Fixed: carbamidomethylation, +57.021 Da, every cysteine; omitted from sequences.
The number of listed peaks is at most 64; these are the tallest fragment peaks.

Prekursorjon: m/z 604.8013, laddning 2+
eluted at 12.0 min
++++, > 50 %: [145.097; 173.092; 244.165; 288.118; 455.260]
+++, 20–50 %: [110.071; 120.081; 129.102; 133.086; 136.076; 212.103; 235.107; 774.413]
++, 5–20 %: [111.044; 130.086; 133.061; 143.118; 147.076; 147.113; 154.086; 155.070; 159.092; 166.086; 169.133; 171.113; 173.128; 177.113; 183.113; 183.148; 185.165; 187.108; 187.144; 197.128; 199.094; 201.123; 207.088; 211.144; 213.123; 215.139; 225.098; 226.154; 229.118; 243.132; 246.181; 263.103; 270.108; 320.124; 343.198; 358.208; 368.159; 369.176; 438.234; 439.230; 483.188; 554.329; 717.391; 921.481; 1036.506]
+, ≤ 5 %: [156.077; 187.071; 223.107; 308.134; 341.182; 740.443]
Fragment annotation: 147.11 [y1 +K], 244.17 [y2 +P], 358.21 [y3 +N], 455.26 [y4 +P], 554.33 [y5 +V], 717.39 [y6 +Y], 774.41 [y7 +G], 921.48 [y8 +F], 1036.51 [y9 +D], 173.09 [b2 +TA], 288.12 [b3 +D], 129.10 [y1-H2O], 130.09 [y1-NH3], 226.15 [y2-H2O], 341.18 [y3-NH3], 438.23 [y4-NH3], 270.11 [b3-H2O], 145.10 [a2], 169.13 [int. VP-CO], 187.07 [int. AD], 197.13 [int. VP], 212.10 [int. PN], 235.11 [int. DF-CO], 263.10 [int. DF], 320.12 [int. DFG], 368.16 [int. FGY], 483.19 [int. DFGY], 120.08 [Imm-F], 136.08 [Imm-Y]
Likeliest peptide: TADFGYVPNPK
Estimated confidence: 0.99
Modified residues: none; Elemental formula: C56H81N13O17; Backbone bonds with an ion: 9 of 10; Precursor neutral mass: 1207.588 Da; Order not fixed by the main ion series: T1-A2

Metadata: The analysed material came from Homo sapiens. Conditions of this sample: material: sweat. Precursor fragmentation: HCD.